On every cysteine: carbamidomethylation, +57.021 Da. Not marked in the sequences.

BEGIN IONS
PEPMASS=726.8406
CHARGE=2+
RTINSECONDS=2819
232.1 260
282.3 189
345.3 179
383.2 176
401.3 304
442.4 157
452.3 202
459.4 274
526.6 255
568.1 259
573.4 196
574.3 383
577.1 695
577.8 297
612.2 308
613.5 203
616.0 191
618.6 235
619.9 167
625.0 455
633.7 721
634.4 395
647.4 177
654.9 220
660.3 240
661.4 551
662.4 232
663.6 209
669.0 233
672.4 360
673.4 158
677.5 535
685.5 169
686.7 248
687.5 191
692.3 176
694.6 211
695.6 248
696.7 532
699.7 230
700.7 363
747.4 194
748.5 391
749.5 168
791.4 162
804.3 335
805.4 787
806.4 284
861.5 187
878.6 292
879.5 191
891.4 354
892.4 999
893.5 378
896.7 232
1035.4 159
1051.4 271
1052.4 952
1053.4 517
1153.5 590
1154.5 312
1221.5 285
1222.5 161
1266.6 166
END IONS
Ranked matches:
1. VSITCSGSSN[Deamidated]NIGR - medium, 80%
2. VSITCSGSSNN[Deamidated]IGR - very low, 20%
The peaks do not settle the modification site.
What each peak is, assuming the first: 232.1 = y2 | 345.3 = y3 | 383.2 = b4-H2O | 401.3 = b4 | 442.4 = y4-NH3 | 459.4 = y4 | 574.3 = y5 | 633.7 = y12 2+ | 661.4 = y6 | 662.4 = y6 M+1 | 677.5 = y13 2+ | 748.5 = y7 | 749.5 = y7 M+1 | 805.4 = y8 | 806.4 = y8 M+1 | 892.4 = y9 | 893.5 = y9 M+1 | 1035.4 = y10-NH3 | 1052.4 = y10 | 1053.4 = y10 M+1 | 1153.5 = y11 | 1154.5 = y11 M+1 | 1221.5 = b12 | 1222.5 = b12 M+1 | 1266.6 = y12

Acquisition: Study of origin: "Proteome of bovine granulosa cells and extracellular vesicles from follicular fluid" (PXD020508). The sample was sourced from Bos taurus. Sample conditions: material: follicular fluid extracellular vesicles; setting: small antral follicles 3-6 mm; extract: SDS-PAGE 10 bands, in-gel trypsin digest. Protease: trypsin. MS/MS acquired on LTQ Orbitrap Velos. MS2 resolution: low (0.5 m/z tolerance).